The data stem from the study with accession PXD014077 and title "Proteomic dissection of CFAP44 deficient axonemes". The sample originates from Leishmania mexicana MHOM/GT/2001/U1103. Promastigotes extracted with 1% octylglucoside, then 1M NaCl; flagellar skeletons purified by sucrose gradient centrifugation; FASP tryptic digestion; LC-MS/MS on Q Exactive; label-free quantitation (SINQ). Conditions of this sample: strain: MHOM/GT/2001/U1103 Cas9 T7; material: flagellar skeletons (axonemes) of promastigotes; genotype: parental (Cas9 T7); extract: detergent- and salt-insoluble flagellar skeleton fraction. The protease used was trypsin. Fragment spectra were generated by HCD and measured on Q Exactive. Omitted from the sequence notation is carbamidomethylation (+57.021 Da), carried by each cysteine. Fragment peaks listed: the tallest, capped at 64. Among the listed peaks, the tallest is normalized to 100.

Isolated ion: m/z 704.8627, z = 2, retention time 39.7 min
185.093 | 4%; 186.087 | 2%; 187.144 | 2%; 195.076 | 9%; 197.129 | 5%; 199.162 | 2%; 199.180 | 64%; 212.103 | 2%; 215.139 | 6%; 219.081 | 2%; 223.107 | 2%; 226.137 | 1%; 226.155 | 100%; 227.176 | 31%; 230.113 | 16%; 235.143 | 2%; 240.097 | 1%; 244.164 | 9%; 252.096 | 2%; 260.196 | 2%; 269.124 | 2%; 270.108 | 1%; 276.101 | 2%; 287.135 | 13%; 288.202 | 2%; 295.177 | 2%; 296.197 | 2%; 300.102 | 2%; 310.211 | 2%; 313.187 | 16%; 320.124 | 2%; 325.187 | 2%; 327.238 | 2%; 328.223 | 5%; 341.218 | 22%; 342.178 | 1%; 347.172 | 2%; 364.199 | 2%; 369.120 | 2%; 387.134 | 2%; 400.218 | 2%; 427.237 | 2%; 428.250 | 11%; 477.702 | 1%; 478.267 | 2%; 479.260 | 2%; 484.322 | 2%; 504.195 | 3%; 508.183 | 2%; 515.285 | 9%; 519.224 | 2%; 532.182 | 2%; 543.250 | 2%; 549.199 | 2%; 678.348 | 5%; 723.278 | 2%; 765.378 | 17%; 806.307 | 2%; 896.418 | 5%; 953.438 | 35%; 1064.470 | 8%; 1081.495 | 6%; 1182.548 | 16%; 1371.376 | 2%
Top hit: LLTQGMSYSSPKP
Conf.: very high, 99%
Chemical formula: C62H101N15O20S; Mass error: +2.9 ppm; Share of listed intensity explained: 86%; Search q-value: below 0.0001; Protein match: Dynein regulatory complex protein 1 C-terminal domain-containing protein (LMXM_36_6590, E9AU95); Precursor neutral mass: 1407.711 Da
Interpreted peaks:
185.093  int. SP
186.087  int. QG
187.144  int. LT-CO
197.129  int. LT-H2O
199.180  a2+
212.103  int. TQ-H2O
215.139  int. LT
219.081  int. MS
226.155  y2-H2O+
227.176  b2+
230.113  int. TQ
244.164  y2+
269.124  int. TQG-H2O
276.101  int. GMS
287.135  int. TQG
295.177  int. SPK-H2O
310.211  b3-H2O+
313.187  int. SPK
328.223  b3+
341.218  y3+
400.218  int. LTQG
428.250  y4+
515.285  y5+
678.348  y6+
765.378  y7+
896.418  y8+
953.438  y9+
1064.470  y10-NH3+
1081.495  y10+
1182.548  y11+